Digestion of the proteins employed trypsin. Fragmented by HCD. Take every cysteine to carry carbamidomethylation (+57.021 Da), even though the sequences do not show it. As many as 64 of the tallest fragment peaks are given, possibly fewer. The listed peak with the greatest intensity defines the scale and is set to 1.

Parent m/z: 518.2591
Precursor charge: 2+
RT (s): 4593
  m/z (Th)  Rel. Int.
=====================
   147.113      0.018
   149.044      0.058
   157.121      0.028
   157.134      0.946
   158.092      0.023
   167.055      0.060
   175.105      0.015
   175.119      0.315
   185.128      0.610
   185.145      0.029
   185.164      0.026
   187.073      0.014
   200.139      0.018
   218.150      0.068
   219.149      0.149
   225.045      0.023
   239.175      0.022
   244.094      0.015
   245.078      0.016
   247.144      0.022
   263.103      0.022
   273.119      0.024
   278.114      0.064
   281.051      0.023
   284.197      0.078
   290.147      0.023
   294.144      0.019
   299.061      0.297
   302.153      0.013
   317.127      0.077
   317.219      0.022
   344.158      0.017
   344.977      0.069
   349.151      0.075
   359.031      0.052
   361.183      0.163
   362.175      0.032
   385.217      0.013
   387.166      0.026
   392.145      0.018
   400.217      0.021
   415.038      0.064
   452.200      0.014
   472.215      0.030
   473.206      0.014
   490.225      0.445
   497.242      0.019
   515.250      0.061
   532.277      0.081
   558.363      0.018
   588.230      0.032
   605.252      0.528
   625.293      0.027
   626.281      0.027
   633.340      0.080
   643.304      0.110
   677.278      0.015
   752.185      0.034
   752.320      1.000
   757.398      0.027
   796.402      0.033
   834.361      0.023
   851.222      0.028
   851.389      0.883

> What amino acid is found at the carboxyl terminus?
Arginine [R].

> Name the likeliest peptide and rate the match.
#1 AIVFDEADR, high

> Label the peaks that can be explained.
175.119 y1, 290.147 y2, 361.183 y3, 490.225 y4, 605.252 y5, 752.320 y6, 851.389 y7, 185.128 b2, 284.197 b3, 158.092 y1-17, 273.119 y2-17, 344.158 y3-17, 472.215 y4-18, 588.230 y5-17, 834.361 y7-17, 157.134 a2, 187.073 internal AD, 219.149 internal VF-28, 245.078 internal DE, 247.144 internal VF, 263.103 internal FD, 392.145 internal FDE

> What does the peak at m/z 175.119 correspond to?
m/z 175.119 is due to y1, that is, the last residue (R), charge 1+.